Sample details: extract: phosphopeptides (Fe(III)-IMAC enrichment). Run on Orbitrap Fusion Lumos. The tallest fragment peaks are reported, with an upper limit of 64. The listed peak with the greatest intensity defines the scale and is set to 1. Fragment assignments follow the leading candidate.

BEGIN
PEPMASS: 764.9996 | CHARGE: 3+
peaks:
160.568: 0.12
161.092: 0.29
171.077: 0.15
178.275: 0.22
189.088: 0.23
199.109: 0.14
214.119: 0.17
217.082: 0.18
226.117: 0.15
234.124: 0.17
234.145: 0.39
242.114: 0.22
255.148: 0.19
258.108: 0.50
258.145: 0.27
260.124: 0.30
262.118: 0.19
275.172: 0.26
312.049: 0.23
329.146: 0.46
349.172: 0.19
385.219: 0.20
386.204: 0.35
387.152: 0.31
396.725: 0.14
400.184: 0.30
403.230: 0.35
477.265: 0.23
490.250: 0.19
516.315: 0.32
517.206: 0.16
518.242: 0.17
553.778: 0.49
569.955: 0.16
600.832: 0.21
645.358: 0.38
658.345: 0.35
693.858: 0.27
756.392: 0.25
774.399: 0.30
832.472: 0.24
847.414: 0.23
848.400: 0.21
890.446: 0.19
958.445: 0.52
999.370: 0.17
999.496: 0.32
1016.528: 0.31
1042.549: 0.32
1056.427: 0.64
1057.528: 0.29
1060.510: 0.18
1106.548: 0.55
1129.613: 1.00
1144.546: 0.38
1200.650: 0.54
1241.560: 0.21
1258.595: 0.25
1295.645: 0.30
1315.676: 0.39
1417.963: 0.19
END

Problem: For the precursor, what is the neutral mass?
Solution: The calculation (m/z − 1.00728) × 3 returns 2291.977 Da.

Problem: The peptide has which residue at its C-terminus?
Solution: Lysine (K)

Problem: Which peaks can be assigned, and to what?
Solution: [(161.092, "a2"), (171.077, "b2-18"), (189.088, "b2"), (258.108, "b3-18"), (258.145, "y2-17"), (275.172, "y2"), (385.219, "y3-18"), (386.204, "y3-17"), (387.152, "b4-18"), (403.230, "y3"), (490.250, "a5"), (516.315, "y4"), (518.242, "b5"), (645.358, "y5"), (756.392, "y6-18"), (774.399, "y6"), (958.445, "y8-98"), (1056.427, "y8"), (1144.546, "y10-98"), (1258.595, "y11-98")]

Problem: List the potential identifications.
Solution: TSSEISANFNSVS[Phospho]DEELQQK
Conf.: 99%

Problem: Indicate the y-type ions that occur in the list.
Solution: y2, y3, y4, y5, y6 and y8.